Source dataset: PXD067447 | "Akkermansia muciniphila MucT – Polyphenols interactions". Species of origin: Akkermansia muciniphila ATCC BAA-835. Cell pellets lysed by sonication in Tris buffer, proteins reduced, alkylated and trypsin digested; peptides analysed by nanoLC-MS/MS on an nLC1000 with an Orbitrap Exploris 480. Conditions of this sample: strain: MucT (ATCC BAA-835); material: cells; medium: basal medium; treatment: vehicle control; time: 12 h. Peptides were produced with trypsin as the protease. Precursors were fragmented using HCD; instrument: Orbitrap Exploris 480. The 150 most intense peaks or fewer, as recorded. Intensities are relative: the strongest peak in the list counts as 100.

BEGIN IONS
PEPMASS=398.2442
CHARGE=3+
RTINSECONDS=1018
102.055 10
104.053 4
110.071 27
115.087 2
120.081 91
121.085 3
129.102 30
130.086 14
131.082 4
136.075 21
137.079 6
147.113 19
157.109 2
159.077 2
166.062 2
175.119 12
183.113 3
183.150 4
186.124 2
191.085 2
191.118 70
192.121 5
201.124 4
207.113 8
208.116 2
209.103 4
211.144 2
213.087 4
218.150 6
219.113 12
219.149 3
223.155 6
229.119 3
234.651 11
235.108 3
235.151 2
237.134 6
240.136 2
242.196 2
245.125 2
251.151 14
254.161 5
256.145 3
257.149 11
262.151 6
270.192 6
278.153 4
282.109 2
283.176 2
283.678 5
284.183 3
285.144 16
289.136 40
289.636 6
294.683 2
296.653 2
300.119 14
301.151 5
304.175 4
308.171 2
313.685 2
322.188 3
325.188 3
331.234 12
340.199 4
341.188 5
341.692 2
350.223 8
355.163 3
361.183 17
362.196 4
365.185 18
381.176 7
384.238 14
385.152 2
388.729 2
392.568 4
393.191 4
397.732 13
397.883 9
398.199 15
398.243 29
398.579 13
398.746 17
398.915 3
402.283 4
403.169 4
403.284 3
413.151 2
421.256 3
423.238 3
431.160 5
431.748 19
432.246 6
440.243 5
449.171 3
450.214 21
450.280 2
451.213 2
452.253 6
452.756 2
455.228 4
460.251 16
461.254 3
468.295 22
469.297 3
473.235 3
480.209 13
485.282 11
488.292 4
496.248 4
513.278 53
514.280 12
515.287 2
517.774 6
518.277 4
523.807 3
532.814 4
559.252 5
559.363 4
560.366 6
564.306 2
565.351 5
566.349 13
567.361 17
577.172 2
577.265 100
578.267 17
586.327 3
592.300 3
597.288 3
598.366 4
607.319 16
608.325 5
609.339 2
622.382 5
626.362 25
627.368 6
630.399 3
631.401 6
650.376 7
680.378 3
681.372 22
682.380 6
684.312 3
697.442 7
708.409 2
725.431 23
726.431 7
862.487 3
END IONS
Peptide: RINELVHLAK
Posterior probability: 99%
Runners-up: none
PTMs: none | Chemical formula: C53H93N17O14 | Theoretical neutral mass: 1191.7088 Da | Error: +1.7 ppm | Explained intensity: 32% | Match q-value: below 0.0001 | Source protein: Ferritin (Amuc_1703, B2UM77) | Stretches of unproven order: R1-I2
Ions assigned:
b(4)+ 513.278
y(1)-H2O+ 129.102
precursor+++ 398.243
immonium H 110.071
b(5)+ 626.362
b(6)+ 725.431
y(4)+ 468.295
y(1)+ 147.113
b(7)++ 431.748
y(5)+ 567.361
b(3)+ 384.238
y(1)-NH3+ 130.086
precursor+++ M+1 398.579
y(3)+ 331.234
b(4)+ M+1 514.280
y(4)++ 234.651
a(4)+ 485.282
immonium E 102.055
b(6)+ M+1 726.431
b(5)+ M+1 627.368
b(7)++ M+1 432.246
y(2)+ 218.150
b(2)+ 270.192
b(8)++ 488.292
a(5)+ 598.366
y(2)-NH3+ 201.124
b(4)-NH3+ 496.248
precursor-NH3+++ 392.568
internal-HLA 322.188
b(9)++ 523.807
b(7)-NH3++ 423.238
internal-VHLA 421.256
y(4)+ M+1 469.297
b(7)+ 862.487
precursor+++ M+2 398.915
b(4)+ M+2 515.287
b(6)-NH3+ 708.409
b(5)-NH3+ 609.339
a(2)+ 242.196
y(4)-H2O+ 450.280
b(5)++ 313.685
y(4)++ M+1 235.151